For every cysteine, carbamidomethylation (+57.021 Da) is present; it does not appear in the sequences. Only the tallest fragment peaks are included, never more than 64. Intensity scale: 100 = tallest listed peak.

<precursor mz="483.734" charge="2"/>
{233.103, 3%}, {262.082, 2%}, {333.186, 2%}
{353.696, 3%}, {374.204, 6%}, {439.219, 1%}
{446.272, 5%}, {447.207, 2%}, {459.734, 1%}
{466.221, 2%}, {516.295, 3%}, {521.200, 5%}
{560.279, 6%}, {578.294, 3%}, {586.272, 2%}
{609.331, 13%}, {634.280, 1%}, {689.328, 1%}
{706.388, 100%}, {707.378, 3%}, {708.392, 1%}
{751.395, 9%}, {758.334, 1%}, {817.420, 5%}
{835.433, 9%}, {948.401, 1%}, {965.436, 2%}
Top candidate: MEPYLWK
Est. probability: 98%
Chemical formula: C47H67N9O11S | Theoretical neutral mass: 965.4681 Da | Intensity explained: 81% | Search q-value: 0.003 | Protein match: Small ribosomal subunit protein uS2 (RPS0, A0A9W4XJG0) | Residues: 36-42 | Organism: Periconia digitata | Specificity: one end was not made by the enzyme
Fragment ions: y2 at 333.186 | y5^2 at 353.696 | int PYL at 374.204 | y3 at 446.272 | b4 at 521.200 | int PYLW at 560.279 | y4 at 609.331 | b5 at 634.280 | y5 at 706.388 | y6-18 at 817.420 | y6 at 835.433

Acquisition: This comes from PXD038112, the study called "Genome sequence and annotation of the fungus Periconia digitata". This sample is of Periconia digitata origin. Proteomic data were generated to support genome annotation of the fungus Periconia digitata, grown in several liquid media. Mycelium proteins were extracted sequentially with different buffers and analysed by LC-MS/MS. Sample conditions: strain: Y3 (CNCM I-4278); material: mycelium. The protease used was trypsin. Instrument: timsTOF Pro.